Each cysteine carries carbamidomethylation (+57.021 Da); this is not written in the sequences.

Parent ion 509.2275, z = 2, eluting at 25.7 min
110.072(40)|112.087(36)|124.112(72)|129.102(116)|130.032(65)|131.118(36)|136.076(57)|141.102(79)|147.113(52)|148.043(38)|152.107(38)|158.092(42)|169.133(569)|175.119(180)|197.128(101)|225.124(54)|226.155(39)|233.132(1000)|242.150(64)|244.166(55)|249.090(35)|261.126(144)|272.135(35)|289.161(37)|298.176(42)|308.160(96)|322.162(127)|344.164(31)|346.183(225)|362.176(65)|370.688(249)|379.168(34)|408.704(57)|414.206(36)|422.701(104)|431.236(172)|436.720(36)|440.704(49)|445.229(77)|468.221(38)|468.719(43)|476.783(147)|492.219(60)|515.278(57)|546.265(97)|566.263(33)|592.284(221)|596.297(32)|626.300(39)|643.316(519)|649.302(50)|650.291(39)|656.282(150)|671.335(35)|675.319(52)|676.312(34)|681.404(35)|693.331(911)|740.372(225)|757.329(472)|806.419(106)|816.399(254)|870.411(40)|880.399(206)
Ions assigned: 175.119 -> y1 +R | 289.161 -> y2 +N | 346.183 -> y3 +G | 656.282 -> y5 +M[+15.9949]Y | 757.329 -> y6 +T | 379.168 -> y6²⁺ | 870.411 -> y7 +I | 261.126 -> b2 +M[+15.9949]I | 362.176 -> b3 +T | 158.092 -> y1-NH3 | 272.135 -> y2-NH3 | 492.219 -> y4-NH3 | 592.284 -> y5-CH4SO | 693.331 -> y6-CH4SO | 806.419 -> y7-CH4SO | 197.128 -> b2-CH4SO | 298.176 -> b3-CH4SO | 344.164 -> b3-H2O | 233.132 -> a2 | 112.087 -> imm(R-NH3) | 136.076 -> imm(Y)
Leading candidate: M[+15.9949]ITM[+15.9949]YGNR (confidence 99%)
Backbone bonds with an ion: 6 of 7 | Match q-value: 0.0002 | From protein: Exportin-7 (XPO7, Q9UIA9) | Taxon: Homo sapiens

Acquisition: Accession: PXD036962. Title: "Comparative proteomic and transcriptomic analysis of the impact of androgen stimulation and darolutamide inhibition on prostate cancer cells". Organism(s): Homo sapiens. The sample: strain: VCaP; material: prostate cancer cell line. The sample was digested using trypsin. Instrument: Q Exactive Plus, HCD.